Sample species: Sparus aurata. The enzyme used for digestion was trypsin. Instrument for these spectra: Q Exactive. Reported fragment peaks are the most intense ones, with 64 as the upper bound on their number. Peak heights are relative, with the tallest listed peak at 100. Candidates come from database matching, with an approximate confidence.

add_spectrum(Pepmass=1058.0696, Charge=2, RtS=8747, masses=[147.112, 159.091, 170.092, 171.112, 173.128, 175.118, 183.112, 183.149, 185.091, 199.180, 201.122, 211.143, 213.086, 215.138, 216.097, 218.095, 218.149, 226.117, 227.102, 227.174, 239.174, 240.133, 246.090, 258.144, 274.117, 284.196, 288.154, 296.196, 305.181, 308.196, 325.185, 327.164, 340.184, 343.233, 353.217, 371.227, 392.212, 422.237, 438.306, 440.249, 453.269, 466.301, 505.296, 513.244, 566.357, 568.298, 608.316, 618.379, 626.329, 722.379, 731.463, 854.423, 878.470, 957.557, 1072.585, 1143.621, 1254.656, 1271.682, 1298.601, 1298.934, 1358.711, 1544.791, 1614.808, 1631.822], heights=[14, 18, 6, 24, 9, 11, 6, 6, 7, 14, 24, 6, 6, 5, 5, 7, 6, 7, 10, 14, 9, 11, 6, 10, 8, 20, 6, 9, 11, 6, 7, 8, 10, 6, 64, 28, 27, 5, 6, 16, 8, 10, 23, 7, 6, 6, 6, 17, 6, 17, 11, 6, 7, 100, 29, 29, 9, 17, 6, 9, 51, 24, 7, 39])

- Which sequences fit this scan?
  GILSISWSQADPELLLSSAK
Confidence: 0.99

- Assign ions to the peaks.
  147.11 y1, 159.09 imm. W, 171.11 b2, 185.09 internal DP-CO, 199.18 internal IL-CO, 201.12 y2-NH3, 213.09 internal DP, 216.10 internal SQ, 218.15 y2, 227.10 internal PE, 227.17 internal IL, 274.12 internal SW, 284.20 b3, 288.15 y3-NH3, 305.18 y3, 340.18 internal PEL, 343.23 a4, 353.22 b4-H2O, 371.23 b4, 392.21 y4, 453.27 internal PELL, 466.30 b5-H2O, 505.30 y5, 566.36 internal PELLL, 618.38 y6, 731.46 y7, 957.56 y9, 1072.59 y10, 1143.62 y11, 1254.66 y12-NH3, 1271.68 y12, 1358.71 y13, 1544.79 y14, 1614.81 y15-NH3, 1631.82 y15

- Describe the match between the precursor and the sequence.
  Referenced to the computed m/z of 1058.0702, the error is -0.6 ppm.

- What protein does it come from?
  Protein transport protein Sec31A (SEC31B, A0A671XY19), residues 263 to 282.

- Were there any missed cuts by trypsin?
  No.